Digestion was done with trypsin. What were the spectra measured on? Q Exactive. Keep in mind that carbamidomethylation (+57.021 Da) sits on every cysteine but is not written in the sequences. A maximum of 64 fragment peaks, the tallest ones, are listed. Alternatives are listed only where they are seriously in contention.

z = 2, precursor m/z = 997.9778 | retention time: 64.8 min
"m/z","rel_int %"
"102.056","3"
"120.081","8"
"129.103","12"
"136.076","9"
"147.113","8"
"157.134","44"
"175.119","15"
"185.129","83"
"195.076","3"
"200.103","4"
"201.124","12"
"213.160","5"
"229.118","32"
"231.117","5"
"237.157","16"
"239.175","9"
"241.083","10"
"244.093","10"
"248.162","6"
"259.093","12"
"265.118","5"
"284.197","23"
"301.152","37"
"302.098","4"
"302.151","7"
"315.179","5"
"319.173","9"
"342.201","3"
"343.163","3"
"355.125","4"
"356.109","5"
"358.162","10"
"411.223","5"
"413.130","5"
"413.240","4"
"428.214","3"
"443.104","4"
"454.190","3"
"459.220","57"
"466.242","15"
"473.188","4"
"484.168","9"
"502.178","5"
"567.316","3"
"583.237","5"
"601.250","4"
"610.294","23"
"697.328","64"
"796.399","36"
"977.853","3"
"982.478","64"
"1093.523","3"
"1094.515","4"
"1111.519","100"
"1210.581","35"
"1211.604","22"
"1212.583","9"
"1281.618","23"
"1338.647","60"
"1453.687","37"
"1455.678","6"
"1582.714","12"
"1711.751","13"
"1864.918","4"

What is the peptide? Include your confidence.
1) ALVEEDGAVEWVSGSFGSR, 99%

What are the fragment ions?
imm. E (102.056) | imm. F (120.081) | a2 (157.134) | y1 (175.119) | b2 (185.129) | internal-VE-CO (201.124) | internal-LV (213.160) | internal-VE (229.118) | internal-EE-H2O (241.083) | internal-DGA (244.093) | internal-EE (259.093) | b3 (284.197) | internal-EDG (302.098) | y3 (319.173) | internal-LVE (342.201) | internal-DGAV (343.163) | internal-VEE (358.162) | b4 (413.240) | y4 (466.242) | internal-VEED (473.188) | y6 (610.294) | y7 (697.328) | y8 (796.399) | y9 (982.478) | y10 (1111.519) | y11 (1210.581) | y12 (1281.618) | y13 (1338.647) | y15 (1582.714) | y16 (1711.751)